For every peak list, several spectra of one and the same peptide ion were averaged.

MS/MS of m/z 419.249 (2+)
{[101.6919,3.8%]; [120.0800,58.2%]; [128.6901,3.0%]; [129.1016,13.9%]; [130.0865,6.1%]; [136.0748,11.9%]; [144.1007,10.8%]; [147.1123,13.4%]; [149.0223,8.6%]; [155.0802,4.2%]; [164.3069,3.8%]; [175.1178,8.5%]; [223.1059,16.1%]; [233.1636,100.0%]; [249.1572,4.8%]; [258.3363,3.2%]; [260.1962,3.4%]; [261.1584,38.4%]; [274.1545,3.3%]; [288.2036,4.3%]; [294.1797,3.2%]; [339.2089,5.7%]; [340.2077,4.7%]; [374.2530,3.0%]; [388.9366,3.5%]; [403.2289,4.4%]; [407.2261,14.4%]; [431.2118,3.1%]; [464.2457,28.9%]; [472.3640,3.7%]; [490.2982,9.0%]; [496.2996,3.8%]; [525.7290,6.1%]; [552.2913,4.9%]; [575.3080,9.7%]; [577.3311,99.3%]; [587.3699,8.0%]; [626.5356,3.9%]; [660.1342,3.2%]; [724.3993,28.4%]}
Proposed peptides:
* LFLGM(+15.99)LK: 90%
* LFLGPYK: 5%
Calculated mass: 836.4830 Da
Bonds covered: 6 of 6
Organism: Mus musculus
Matched peaks (top candidate):
- a2, 233.1636
- y5, 577.3311
- imm. F, 120.0800
- b2, 261.1584
- y4, 464.2457
- y6, 724.3993
- y3, 407.2261
- y1-18, 129.1016
- y1, 147.1123
- y1-17, 130.0865
- y2, 260.1962

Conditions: Material from Mus musculus was analysed. MS2 fragmentation method: HCD.